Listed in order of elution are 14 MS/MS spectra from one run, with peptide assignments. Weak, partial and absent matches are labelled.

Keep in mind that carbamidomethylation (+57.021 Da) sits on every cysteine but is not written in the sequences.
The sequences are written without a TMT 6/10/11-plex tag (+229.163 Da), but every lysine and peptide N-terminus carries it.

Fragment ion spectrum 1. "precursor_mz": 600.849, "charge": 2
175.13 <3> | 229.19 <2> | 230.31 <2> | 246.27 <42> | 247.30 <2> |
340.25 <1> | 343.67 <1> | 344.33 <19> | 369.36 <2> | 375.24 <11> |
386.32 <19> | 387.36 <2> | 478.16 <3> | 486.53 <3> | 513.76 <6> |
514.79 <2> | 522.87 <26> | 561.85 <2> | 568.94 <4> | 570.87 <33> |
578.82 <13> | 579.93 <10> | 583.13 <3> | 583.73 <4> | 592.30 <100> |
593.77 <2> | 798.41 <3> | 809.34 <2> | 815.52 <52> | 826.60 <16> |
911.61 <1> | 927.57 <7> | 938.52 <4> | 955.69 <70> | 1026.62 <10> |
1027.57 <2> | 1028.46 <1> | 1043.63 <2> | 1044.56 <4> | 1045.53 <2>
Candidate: RPITEEAR
Confidence: 70%
Peak annotations: 592.30 -> p-H2O^2 | 955.69 -> b6 | 815.52 -> y7 | 246.27 -> y2 | 386.32 -> b1 | 826.60 -> b5 | 375.24 -> y3 | 1026.62 -> b7 | 927.57 -> a6 | 513.76 -> b7^2 | 938.52 -> b6-NH3 | 175.13 -> y1 | 798.41 -> y7-NH3 | 229.19 -> y2-NH3 | 1027.57 -> b7+i | 387.36 -> b1+i

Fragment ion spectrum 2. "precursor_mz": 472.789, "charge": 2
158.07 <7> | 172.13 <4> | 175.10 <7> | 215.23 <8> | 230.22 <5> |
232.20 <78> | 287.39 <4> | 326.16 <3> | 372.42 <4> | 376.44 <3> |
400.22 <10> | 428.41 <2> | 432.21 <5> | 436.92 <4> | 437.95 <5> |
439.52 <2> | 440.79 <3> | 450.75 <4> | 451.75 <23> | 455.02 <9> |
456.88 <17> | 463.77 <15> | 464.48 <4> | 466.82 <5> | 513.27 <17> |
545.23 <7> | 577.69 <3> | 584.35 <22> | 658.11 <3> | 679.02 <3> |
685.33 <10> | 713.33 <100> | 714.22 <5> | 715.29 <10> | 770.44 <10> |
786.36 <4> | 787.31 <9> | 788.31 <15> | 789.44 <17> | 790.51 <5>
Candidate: GLIAEGR
Confidence: 90%
Peak annotations: 713.33 -> b5 | 232.20 -> y2 | 584.35 -> b4 | 513.27 -> b3 | 463.77 -> p-H2O^2 | 400.22 -> b2 | 770.44 -> b6 | 175.10 -> y1 | 158.07 -> y1-NH3 | 545.23 -> y5 | 714.22 -> b5+i | 432.21 -> y4

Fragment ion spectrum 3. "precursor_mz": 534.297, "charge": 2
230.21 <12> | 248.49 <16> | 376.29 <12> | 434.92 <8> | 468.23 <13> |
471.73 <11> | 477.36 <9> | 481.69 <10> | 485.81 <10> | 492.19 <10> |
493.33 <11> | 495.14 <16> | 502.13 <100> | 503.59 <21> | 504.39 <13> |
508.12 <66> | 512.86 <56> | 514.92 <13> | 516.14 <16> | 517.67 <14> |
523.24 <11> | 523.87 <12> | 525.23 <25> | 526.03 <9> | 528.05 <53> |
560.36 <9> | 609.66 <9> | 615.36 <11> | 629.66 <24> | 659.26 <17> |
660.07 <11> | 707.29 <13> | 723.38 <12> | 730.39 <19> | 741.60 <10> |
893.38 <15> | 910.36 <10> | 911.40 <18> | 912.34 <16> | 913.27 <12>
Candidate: MAQVAYR
Confidence: 70%
Peak annotations: 508.12 -> y4 | 525.23 -> p-H2O^2 | 730.39 -> b5 | 659.26 -> b4 | 893.38 -> b6 | 707.29 -> y6 | 560.36 -> b3

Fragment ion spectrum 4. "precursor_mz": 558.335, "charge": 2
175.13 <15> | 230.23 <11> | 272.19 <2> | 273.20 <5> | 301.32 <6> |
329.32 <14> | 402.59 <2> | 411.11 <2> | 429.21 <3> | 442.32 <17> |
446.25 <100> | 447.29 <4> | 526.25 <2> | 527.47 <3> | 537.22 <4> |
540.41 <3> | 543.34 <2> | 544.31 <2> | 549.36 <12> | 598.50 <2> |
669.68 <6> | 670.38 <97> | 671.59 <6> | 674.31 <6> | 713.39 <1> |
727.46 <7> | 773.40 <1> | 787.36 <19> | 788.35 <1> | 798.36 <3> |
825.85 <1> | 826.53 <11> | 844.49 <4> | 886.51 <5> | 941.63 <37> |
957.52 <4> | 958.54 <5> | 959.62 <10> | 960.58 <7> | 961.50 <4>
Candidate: VLIDGVDR
Confidence: 95%
Peak annotations: 446.25 -> y4 | 670.38 -> b4 | 941.63 -> b7 | 787.36 -> y7 | 442.32 -> b2 | 175.13 -> y1 | 329.32 -> b1 | 549.36 -> p-H2O^2 | 826.53 -> b6 | 727.46 -> b5 | 301.32 -> a1 | 674.31 -> y6 | 273.20 -> y2-NH3 | 447.29 -> y4+i | 527.47 -> a3 | 429.21 -> y4-NH3 | 788.35 -> y7+i

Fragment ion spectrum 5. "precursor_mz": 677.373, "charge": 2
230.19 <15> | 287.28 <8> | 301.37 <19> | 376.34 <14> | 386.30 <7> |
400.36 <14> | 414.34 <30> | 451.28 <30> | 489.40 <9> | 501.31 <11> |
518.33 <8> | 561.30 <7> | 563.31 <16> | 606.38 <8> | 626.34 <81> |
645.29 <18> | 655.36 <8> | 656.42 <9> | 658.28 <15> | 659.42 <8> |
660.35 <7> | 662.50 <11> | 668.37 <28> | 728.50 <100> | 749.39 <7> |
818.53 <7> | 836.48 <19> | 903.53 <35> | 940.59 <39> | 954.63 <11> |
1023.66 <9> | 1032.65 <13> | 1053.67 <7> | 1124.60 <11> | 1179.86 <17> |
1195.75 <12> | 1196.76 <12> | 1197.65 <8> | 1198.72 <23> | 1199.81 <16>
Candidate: GLYDASPVFR
Confidence: 90%
Peak annotations: 668.37 -> p-H2O^2 | 836.48 -> b6 | 1179.86 -> b9 | 563.31 -> b3 | 400.36 -> b2 | 1032.65 -> b8 | 501.31 -> y4-NH3 | 954.63 -> y8 | 287.28 -> b1 | 518.33 -> y4 | 749.39 -> b5 | 818.53 -> b6-H2O

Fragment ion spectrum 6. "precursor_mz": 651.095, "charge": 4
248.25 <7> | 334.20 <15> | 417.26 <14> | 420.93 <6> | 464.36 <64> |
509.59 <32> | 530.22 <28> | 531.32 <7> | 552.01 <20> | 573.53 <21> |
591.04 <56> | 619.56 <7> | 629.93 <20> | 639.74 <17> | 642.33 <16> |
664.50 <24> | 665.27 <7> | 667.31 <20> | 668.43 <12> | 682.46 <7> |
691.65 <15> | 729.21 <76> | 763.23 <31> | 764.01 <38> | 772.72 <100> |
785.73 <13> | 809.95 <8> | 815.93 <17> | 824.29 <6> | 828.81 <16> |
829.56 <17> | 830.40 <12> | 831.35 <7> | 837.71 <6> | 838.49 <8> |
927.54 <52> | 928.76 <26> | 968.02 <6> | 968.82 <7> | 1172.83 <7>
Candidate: no peptide assigned

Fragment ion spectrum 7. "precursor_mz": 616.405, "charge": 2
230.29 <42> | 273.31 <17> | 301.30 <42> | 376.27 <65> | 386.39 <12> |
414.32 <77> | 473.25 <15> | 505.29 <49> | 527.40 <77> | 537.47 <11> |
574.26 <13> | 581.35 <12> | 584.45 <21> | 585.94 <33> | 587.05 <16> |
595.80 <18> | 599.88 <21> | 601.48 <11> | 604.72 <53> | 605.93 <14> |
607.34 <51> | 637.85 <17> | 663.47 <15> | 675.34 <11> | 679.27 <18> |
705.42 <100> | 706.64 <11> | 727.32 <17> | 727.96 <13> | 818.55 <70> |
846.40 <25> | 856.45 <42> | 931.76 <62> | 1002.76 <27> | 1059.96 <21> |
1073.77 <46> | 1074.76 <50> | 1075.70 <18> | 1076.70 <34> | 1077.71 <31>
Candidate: ALLSLEK
Confidence: 70%
Peak annotations: 705.42 -> y4 | 414.32 -> b2 | 527.40 -> b3 | 818.55 -> y5 | 376.27 -> y1 | 931.76 -> y6 | 607.34 -> p-H2O^2 | 505.29 -> y2 | 301.30 -> b1 | 856.45 -> b6 | 273.31 -> a1 | 386.39 -> a2 | 601.48 -> y3-NH3

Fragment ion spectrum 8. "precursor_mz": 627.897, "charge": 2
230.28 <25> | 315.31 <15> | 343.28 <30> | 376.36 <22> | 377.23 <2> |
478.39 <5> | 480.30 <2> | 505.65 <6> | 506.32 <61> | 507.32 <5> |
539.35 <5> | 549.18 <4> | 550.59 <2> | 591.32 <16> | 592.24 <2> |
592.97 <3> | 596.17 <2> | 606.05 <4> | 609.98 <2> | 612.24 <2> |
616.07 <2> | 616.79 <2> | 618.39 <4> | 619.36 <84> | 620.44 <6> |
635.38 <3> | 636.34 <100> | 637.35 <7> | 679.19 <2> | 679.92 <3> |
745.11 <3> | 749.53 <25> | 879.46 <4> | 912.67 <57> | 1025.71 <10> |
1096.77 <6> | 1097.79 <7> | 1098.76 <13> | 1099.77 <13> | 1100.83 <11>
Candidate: not identified

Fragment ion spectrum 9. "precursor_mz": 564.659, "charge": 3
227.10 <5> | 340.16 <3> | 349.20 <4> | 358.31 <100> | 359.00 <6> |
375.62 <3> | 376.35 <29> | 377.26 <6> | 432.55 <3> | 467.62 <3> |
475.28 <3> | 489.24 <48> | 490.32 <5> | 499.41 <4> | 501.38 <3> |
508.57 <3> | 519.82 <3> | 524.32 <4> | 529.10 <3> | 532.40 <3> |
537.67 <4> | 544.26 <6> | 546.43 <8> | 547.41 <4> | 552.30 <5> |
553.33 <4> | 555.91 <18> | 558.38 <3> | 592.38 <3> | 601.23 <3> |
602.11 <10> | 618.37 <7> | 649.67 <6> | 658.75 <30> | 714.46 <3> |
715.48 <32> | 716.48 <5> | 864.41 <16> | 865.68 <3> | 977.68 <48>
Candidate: YAGLDDLPEIK
Confidence: 95%
Peak annotations: 358.31 -> y1-H2O or y4^2 | 977.68 -> b7 | 489.24 -> y2 or b7^2 | 715.48 -> y4 | 658.75 -> b10^2 | 376.35 -> y1 | 864.41 -> b6 | 602.11 -> b9^2 | 618.37 -> y3 | 377.26 -> y1+i | 716.48 -> y4+i

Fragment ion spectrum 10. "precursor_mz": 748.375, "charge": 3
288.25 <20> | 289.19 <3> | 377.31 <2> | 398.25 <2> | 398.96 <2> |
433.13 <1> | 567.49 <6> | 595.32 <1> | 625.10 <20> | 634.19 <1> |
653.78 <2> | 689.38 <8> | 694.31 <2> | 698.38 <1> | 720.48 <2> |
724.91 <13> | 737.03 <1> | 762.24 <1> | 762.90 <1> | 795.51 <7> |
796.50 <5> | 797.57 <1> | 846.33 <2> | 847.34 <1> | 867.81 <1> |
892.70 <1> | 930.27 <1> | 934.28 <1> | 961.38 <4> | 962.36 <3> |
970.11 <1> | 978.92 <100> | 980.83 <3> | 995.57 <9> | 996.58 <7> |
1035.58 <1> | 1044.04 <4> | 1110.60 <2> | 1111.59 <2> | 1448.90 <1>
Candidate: no reliable match

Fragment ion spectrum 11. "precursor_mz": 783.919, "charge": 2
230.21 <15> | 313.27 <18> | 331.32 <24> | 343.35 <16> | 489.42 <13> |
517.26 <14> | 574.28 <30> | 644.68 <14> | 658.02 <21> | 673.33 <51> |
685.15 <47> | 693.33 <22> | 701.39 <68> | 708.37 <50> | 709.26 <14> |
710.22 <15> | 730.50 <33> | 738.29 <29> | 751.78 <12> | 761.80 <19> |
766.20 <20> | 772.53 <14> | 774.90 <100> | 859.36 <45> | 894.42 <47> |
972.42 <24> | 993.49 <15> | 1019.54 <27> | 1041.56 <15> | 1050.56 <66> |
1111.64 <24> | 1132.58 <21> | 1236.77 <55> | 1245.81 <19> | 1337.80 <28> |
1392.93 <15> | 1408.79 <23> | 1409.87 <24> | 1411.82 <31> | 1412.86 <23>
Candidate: no confident match

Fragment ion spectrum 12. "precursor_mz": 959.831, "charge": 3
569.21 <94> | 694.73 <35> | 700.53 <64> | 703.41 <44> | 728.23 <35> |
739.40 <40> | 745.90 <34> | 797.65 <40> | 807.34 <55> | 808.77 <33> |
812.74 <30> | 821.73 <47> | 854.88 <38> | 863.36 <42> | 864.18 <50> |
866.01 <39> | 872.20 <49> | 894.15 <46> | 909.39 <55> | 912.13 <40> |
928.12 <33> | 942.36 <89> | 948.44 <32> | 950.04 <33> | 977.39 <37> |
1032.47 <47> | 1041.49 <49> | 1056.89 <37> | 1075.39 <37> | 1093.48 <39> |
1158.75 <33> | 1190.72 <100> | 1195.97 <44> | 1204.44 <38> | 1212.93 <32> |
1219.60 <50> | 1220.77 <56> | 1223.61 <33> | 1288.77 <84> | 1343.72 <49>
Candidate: TGQAIYGGLEWALVDNYLDHSLGR
Confidence: 85%
Peak annotations: 569.21 -> y5 | 1288.77 -> y11 | 700.53 -> b5 | 1219.60 -> b10 | 1041.49 -> b17^2 | 797.65 -> y7 | 1223.61 -> b20^2

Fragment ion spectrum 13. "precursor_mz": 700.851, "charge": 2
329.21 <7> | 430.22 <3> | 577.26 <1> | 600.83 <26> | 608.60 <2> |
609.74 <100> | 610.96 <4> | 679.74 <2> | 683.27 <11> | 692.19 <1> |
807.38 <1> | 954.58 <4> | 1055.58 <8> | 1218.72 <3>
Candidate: unassigned

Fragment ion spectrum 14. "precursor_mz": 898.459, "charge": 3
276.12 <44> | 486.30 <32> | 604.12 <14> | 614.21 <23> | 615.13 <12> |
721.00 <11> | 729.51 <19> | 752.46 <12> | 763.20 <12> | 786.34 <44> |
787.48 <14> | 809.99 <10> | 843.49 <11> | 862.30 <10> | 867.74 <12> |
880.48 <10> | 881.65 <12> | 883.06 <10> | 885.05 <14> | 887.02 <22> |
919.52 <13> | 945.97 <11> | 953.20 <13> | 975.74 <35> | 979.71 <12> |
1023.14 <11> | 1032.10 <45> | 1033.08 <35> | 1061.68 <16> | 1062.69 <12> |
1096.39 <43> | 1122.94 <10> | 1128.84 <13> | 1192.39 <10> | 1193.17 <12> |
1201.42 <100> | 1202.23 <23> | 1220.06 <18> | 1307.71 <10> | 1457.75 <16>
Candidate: unassigned

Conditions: Sample origin: Paratrimastix pyriformis. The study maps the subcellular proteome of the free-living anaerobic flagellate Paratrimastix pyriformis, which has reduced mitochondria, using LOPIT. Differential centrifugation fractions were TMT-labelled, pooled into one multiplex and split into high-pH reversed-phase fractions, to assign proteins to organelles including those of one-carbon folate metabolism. Recorded for this sample: material: cells; tmt channels: differential centrifugation subcellular fractions (LOPIT). Digestion: trypsin. Precursors were fragmented using CID; instrument: Orbitrap Fusion. Fragment masses are of low resolution, good to about 0.5 m/z.